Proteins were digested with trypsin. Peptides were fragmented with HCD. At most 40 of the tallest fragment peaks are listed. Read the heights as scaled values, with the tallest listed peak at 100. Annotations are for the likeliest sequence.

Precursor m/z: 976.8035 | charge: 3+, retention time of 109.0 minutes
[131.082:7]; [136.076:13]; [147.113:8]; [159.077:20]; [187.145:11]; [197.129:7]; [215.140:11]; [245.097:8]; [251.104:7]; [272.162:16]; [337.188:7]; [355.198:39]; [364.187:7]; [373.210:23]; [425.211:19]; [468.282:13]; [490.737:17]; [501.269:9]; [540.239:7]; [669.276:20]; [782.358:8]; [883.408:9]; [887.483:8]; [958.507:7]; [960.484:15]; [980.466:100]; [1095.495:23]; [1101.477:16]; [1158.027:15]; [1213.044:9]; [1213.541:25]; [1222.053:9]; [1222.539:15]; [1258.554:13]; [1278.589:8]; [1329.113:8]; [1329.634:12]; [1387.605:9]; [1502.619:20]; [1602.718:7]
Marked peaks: y3 425.211, y4 540.239, y5 669.276, y6 782.358, y7 883.408, y8 980.466, y8^2 490.737, y9 1095.495, y10 1258.554, y11 1387.605, y12 1502.619, y18^2 1101.477, y19^2 1158.027, y20^2 1222.053, y21^2 1278.589, y22^2 1329.113, b2 159.077, b3 272.162, b4 373.210, y20-H2O^2 1213.044, y20-NH3^2 1213.541, b4-H2O 355.198, b5-H2O 468.282, a2 131.082, int LT-CO 187.145, int LT-H2O 197.129, int LT 215.140, int SY 251.104, Y immonium 136.076
Likeliest peptide: SALTIQLTQSHFVDEYDPTIEDSYR
Posterior probability: 99%
Mods: none
Monoisotopic mass: 2927.3825 Da
Backbone bonds with an ion: 16 of 24
Observed mass: 2927.389 Da